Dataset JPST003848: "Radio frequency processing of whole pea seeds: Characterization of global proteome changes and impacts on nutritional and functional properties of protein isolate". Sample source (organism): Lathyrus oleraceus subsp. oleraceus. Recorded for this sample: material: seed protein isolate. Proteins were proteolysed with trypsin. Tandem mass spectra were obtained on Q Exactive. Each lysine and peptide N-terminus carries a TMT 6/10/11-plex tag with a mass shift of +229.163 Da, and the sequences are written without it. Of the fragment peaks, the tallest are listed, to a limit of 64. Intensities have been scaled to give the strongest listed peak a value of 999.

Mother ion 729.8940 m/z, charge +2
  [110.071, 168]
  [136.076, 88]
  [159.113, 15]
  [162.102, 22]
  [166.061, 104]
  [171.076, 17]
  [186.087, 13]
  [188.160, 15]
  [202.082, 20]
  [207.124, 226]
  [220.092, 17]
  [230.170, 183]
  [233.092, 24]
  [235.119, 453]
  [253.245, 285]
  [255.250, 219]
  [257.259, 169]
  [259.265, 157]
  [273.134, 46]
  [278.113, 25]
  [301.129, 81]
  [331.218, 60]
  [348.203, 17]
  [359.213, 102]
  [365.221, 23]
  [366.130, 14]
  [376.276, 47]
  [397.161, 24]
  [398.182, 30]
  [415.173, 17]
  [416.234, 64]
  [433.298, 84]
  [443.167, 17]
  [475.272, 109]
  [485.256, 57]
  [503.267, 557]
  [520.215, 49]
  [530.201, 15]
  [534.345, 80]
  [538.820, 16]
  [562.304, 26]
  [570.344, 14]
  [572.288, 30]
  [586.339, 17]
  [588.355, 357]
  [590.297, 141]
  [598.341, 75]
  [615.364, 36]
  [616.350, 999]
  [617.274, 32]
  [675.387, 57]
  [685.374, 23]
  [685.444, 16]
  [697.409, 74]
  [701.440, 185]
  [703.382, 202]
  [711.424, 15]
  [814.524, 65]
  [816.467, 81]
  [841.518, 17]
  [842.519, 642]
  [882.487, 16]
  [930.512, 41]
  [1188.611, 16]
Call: EGSLLLPHYNS (toss-up) / EGSILLPHYNS (toss-up)
Observed mass: 1457.773 Da
Explained peaks for the first candidate:
- y2, 220.092
- y4, 520.215
- y5, 617.274
- b1, 359.213
- b2, 416.234
- b3, 503.267
- b4, 616.350
- b6, 842.519
- b8^2, 538.820
- y2-H2O, 202.082
- y3-NH3, 366.130
- b3-H2O, 485.256
- b4-H2O, 598.341
- b5-H2O, 711.424
- a1, 331.218
- a3, 475.272
- a4, 588.355
- a6, 814.524
- internal PH-CO, 207.124
- internal PH, 235.119
- internal HY-CO, 273.134
- internal YN, 278.113
- internal HY, 301.129
- internal LPH, 348.203
- internal PHY, 398.182
- internal HYN, 415.173
- H immonium, 110.071
- Y immonium, 136.076
- intact tag, 230.170